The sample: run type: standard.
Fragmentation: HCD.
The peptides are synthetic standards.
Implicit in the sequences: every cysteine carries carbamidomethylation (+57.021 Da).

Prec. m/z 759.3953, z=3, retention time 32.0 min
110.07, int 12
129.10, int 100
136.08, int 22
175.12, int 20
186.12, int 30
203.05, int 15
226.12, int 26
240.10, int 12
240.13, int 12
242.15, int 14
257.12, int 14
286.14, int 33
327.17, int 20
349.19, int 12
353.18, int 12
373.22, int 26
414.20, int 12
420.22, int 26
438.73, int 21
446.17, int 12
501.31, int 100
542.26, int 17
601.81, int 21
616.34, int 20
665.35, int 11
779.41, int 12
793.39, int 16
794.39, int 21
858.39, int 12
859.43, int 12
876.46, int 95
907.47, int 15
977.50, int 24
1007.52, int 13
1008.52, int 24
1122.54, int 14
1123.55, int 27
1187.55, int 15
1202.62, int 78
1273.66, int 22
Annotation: 175.12 (y(1) +R), 373.22 (y(3) +PT), 501.31 (y(4) +K), 616.34 (y(5) +D), 779.41 (y(6) +Y), 876.46 (y(7) +P), 438.73 (y(7)++), 977.50 (y(8) +T), 1202.62 (y(10) +PQ), 601.81 (y(10)++), 1273.66 (y(11) +A), 286.14 (b(3) +DGL), 414.20 (b(4) +Q), 542.26 (b(5) +Q), 859.43 (y(7)-NH3), 186.12 (internal GK), 226.12 (internal PQ), 242.15 (internal LQ), 257.12 (internal QQ), 327.17 (internal PQT), 349.19 (internal YGK), 420.22 (internal YGKA), 136.08 (immonium Y)
Possible peptides:
#1 DGLQQLYGKAPQTPYDKPTR (confidence 99%)
PTMs: none
Molecular formula: C101H158N28O32
Monoisotopic mass: 2275.1597 Da
Precursor error: +1.9 ppm
Bonds covered: 12 of 19